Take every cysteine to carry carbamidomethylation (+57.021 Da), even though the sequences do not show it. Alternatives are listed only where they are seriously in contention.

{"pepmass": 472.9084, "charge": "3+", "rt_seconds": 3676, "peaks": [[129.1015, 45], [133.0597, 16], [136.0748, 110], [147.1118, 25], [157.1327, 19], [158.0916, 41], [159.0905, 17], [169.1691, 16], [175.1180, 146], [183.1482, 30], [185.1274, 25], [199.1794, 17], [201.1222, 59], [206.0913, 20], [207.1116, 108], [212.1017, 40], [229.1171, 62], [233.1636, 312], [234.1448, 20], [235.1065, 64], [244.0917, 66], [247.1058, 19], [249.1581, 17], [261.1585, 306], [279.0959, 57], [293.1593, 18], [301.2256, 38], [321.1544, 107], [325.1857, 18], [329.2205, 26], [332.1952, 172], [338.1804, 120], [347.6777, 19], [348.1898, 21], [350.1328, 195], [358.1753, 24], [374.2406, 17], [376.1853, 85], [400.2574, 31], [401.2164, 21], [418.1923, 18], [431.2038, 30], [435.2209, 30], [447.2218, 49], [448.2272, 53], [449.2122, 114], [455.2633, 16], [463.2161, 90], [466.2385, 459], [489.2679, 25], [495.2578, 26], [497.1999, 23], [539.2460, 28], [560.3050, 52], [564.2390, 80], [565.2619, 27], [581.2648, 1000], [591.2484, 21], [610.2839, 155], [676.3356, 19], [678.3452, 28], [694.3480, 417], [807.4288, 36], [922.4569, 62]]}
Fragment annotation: 175.1180 y1, 338.1804 y2, 466.2385 y3, 581.2648 y4, 694.3480 y5, 347.6777 y5^2, 807.4288 y6, 922.4569 y7, 261.1585 b2, 332.1952 b3, 495.2578 b4, 610.2839 b5, 158.0916 y1-NH3, 321.1544 y2-NH3, 448.2272 y3-H2O, 449.2122 y3-NH3, 564.2390 y4-NH3, 676.3356 y5-H2O, 233.1636 a2, 157.1327 int LA-CO, 185.1274 int LA, 201.1222 int DI-CO, 207.1116 int AY-CO, 229.1171 int DI, 235.1065 int AY, 244.0917 int DQ, 279.0959 int YD, 348.1898 int LAY, 350.1328 int AYD, 463.2161 int LAYD, 136.0748 imm. Y
Interpretation: FLAYDILDQYR
Match confidence: 0.99
Modifications: none; Formula: C67H97N15O19; Mass error: -3.6 ppm; Matched intensity: 83%; Neutral mass: 1415.703 Da

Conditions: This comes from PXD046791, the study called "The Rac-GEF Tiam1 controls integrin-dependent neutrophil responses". The sample analysed here came from Mus musculus. Experimental condition: material: neutrophils; treatment: fMLP; bait GST-Rac1-G15A; extract: GST-Rac1-G15A pull-down, high-pH reversed-phase fractions. Protease for the digest: trypsin. How were the spectra acquired? On Orbitrap Fusion Lumos, using HCD.